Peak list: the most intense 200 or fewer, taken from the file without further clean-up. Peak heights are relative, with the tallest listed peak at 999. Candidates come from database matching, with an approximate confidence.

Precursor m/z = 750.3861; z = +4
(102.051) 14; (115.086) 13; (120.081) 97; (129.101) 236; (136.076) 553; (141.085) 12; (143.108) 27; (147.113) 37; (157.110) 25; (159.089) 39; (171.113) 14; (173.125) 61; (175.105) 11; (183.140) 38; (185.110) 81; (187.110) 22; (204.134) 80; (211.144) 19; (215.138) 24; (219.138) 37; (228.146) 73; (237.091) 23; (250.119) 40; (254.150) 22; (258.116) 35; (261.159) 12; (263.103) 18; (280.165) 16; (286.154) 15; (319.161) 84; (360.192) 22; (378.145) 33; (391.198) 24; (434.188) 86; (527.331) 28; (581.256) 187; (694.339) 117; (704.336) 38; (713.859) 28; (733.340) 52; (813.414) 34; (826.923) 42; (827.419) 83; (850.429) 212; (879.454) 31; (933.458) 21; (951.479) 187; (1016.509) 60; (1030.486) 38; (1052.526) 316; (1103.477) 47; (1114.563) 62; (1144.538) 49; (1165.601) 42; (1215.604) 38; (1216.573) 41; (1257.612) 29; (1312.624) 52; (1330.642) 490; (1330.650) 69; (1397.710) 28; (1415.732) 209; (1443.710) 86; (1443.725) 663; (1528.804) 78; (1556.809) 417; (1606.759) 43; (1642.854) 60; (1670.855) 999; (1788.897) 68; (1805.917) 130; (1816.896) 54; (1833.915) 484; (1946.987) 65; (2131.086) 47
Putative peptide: KVWLSFTHDTDILNYLTTVGLFDDGK, probability 99%
Elemental formula: C139H208N32O42
Calculated monoisotopic mass: 2997.5124 Da
Intensity explained: 82%
Backbone bonds with an ion: 17 of 25
Cleavage: one end was not made by the enzyme
Residues the ladder does not order: K1-L4, S5-D9, V19-G20
Fragment assignments: 120.081 Imm-F, 129.101 y1-H2O, 136.076 Imm-Y, 147.113 y1, 171.113 GL internal, 187.110 y2-NH3, 204.134 y2, 211.144 b2-NH3, 215.138 LT internal, 261.159 LF internal, 263.103 FD internal, 286.154 VW internal, 319.161 y3, 391.198 LNY internal, 434.188 y4, 527.331 b4, 581.256 y5, 694.339 y6, 713.859 b12-NH3(2+), 826.923 b14-H2O(2+), 827.419 b14-NH3(2+), 850.429 y8, 933.458 y9-H2O, 951.479 y9, 1052.526 y10, 1114.563 b9, 1165.601 y11, 1215.604 b10, 1312.624 b11-H2O, 1330.642 b11, 1415.732 a12, 1443.725 b12, 1556.809 b13, 1642.854 a14, 1670.855 b14, 1805.917 a15, 1816.896 b15-NH3, 1833.915 b15, 1946.987 b16, 2131.086 b18-H2O

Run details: Peptides were produced with trypsin as the protease.